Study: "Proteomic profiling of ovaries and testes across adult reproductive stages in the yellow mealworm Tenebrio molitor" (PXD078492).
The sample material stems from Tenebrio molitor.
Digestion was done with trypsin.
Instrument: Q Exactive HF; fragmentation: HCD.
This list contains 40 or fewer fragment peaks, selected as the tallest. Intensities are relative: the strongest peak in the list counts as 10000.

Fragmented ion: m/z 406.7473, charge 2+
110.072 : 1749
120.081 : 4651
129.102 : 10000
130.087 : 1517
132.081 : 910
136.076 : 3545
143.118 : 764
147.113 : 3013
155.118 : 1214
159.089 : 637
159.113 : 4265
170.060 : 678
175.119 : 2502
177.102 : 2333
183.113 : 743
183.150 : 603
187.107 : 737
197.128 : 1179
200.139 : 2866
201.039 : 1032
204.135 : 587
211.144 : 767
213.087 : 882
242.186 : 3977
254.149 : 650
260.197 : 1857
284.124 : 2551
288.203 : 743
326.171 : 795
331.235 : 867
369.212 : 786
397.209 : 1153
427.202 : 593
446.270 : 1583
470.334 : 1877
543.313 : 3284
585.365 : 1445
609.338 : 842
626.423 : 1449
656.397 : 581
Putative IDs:
* LGVPIEGK | 98%
Molecular formula: C37H65N9O11
Monoisotopic mass: 811.4804 Da
Precursor error: -0.4 ppm
Matched intensity: 38%
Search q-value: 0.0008
Source protein: Scavenger receptor class B member 1 (GEV33_011253, A0A8J6L9Z5)
Protein positions: 403-410
Taxon: Tenebrio molitor
Observed mass: 811.480 Da
Labelled peaks: 147.11 [y1], 204.14 [y2], 446.27 [y4], 543.31 [y5], 129.10 [y1-H2O], 130.09 [y1-NH3], 187.11 [y2-NH3], 143.12 [a2], 242.19 [a3], 254.15 [int(GVP)], 397.21 [int(PIEG)]